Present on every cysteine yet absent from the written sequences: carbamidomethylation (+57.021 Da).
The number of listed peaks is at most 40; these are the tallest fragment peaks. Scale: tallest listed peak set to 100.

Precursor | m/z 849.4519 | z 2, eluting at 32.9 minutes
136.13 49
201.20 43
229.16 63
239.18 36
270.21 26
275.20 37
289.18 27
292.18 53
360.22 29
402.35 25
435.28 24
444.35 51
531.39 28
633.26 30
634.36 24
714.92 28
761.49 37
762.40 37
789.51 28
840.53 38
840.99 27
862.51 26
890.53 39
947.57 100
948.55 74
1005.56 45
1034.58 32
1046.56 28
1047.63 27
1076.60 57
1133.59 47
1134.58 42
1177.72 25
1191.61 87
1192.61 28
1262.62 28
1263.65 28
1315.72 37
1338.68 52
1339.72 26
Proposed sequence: IGVLGSHSALEIMDGAK
ID confidence: probable
Mods: none
Molecular formula: C73H124N20O24S
Mass error: +4.4 ppm
Bond coverage: 6 of 16
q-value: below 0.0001
Protein: IMP biosynthesis enzyme PurP domain protein (Nmar_0770, A9A5F5)
Location: 19-35
Organism: Nitrosopumilus maritimus
Measured neutral mass: 1696.889 Da
Order taken from the database: I1-V3, G5-H7, A9-I12, M13-D14, G15-K17
Assignments: 275.20 = y3, 947.57 = y9, 1034.58 = y10, 1315.72 = y13, 714.92 = y14^2, 270.21 = b3, 1177.72 = b12, 1046.56 = b11-H2O, 840.53 = precursor-H2O^2, 948.55 = y9+i

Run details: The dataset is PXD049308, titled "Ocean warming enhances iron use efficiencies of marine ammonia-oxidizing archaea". The sample originates from Nitrosopumilus maritimus SCM1. The sample: strain: SCM1; material: whole cells; medium: trace metal clean medium with 1 mM ammonia. The protease here was trypsin. What were the spectra measured on? Orbitrap Fusion. The fragment scans are low resolution (about ±0.5 m/z).